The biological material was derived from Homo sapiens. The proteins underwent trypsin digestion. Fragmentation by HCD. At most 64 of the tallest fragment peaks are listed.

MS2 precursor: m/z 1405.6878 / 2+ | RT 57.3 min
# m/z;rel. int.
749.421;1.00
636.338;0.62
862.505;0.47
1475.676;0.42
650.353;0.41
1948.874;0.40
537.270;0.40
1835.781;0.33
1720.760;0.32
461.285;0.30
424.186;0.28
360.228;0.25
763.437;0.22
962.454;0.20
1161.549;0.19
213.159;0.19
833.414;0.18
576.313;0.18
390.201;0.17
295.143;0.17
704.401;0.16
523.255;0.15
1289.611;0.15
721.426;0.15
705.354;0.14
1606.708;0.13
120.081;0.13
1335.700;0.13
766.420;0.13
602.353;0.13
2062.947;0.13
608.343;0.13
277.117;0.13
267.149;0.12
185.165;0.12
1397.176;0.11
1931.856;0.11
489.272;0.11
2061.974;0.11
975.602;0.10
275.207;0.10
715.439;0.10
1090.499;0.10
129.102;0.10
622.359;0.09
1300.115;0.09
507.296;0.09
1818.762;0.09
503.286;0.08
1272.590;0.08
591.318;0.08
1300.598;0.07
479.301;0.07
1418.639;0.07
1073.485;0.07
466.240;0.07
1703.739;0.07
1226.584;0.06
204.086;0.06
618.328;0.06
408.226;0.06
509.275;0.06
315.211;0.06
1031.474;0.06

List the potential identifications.
1. VIFFELILDNMGEQAQEQEDWKK, probability 99%

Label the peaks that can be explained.
F immonium at 120.081, y1-H2O at 129.102, a2 at 185.165, b2 at 213.159, int FF-CO at 267.149, y2 at 275.207, int FE at 277.117, int FF at 295.143, b3 at 360.228, int FEL at 390.201, int IFF at 408.226, int FFE at 424.186, y3 at 461.285, a4 at 479.301, int FELI at 503.286, b4 at 507.296, int IFFE at 537.270, y4 at 576.313, a5 at 608.343, b5-H2O at 618.328, b5 at 636.338, y5 at 705.354, a6 at 721.426, b6 at 749.421, y6 at 833.414, b7 at 862.505, y7 at 962.454, y17^2 at 1031.474, y8-NH3 at 1073.485, y9 at 1161.549, y10-NH3 at 1272.590, y10 at 1289.611, b11 at 1335.700, prec-NH3^2 at 1397.176, y11 at 1418.639, y12 at 1475.676, y13 at 1606.708, y14-NH3 at 1703.739, y14 at 1720.760, y15-NH3 at 1818.762, y15 at 1835.781, y16-NH3 at 1931.856, y16 at 1948.874

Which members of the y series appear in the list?
y2, y3, y4, y5, y6, y7, y9, y10, y11, y12, y13, y14, y15, y16 and y17.